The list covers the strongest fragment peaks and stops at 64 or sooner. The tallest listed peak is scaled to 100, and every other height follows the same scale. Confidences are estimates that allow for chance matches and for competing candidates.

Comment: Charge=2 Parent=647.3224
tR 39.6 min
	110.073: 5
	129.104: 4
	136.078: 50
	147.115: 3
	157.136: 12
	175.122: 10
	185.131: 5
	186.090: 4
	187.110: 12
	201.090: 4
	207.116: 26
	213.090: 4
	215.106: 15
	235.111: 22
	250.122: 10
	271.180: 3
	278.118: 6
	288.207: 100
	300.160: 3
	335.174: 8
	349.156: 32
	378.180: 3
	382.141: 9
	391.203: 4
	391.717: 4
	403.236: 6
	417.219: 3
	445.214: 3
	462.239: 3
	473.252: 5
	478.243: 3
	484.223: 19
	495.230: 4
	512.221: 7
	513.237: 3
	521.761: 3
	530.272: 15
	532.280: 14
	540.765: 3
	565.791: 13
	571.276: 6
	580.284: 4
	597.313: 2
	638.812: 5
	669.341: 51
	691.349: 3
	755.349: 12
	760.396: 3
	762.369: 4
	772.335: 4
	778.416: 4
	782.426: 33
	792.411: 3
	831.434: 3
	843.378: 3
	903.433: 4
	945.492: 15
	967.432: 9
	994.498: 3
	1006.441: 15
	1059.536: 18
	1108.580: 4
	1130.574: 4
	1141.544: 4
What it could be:
1. YANYLHEDLR | high, 99%
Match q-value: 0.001 | Neutral mass: 1292.630 Da | Order not fixed by the main ion series: none
Peaks accounted for: 288.207 y2+, 669.341 y5+, 136.078 imm Y, 782.426 y6+, 349.156 b3+, 207.116 a2+, 235.111 b2+, 484.223 a4+, 1059.536 y8+, 530.272 y8++, 945.492 y7+, 1006.441 b8+, 532.280 y4+, 565.791 y9++, 175.122 y1+, 250.122 internal NY-CO, 382.141 internal HED, 335.174 y5++, 512.221 b4+, 278.118 internal NY, 403.236 y3+, 110.073 imm H, 473.252 y7++, 638.812 precursor-NH3++, 1130.574 y9+, 186.090 internal AN, 391.717 y6++, 762.369 b6+, 495.230 internal LHED, 391.203 internal NYL, 271.180 y2-NH3+, 521.761 y8-NH3++, 462.239 internal ANYL

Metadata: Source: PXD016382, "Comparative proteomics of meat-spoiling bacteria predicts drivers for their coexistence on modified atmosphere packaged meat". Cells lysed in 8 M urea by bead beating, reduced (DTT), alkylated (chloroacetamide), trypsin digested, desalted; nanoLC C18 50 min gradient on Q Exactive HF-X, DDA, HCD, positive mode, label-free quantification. Sample details: material: bacterial cells; medium: meat simulation medium; time: exponential growth phase. The proteins had been digested by trypsin. Measured on Q Exactive HF-X (HCD).